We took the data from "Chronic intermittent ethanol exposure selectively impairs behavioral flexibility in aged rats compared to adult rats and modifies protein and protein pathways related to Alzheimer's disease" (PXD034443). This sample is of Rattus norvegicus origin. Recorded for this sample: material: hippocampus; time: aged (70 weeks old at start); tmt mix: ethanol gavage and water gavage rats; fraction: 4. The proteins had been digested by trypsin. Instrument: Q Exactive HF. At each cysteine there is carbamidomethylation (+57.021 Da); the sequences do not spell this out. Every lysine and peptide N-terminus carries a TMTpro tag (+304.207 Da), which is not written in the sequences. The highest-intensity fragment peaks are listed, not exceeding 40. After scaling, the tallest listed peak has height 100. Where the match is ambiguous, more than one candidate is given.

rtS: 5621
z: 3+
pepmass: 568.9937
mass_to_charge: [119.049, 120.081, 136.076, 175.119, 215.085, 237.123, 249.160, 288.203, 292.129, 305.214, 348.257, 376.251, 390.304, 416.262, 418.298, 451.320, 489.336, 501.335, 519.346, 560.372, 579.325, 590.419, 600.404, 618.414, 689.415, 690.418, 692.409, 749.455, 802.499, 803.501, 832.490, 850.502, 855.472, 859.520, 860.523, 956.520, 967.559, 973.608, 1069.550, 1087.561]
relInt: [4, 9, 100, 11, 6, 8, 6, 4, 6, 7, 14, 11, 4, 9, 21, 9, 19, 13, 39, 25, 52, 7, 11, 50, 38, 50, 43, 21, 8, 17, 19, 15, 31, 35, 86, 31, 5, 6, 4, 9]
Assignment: LTVMTYLYQIR
Confidence: 99%
Theoretical neutral mass: 1703.9605 Da | Intensity explained: 59% | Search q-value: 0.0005 | Residues the ladder does not order: none
Assignments: {"imm(Y)": 136.076, "y4": 579.325, "b3": 618.414, "y5": 692.409, "b2": 519.346, "y6": 855.472, "y7": 956.520, "b4": 749.455, "b1": 418.298, "b5-18": 832.490, "b5": 850.502, "b2-18": 501.335, "y1": 175.119, "b3-18": 600.404, "y3": 416.262, "y8": 1087.561, "a3": 590.419, "cleaved tag": 305.214, "internal-YQ": 292.129, "y8-18": 1069.550, "y2": 288.203, "a1": 390.304}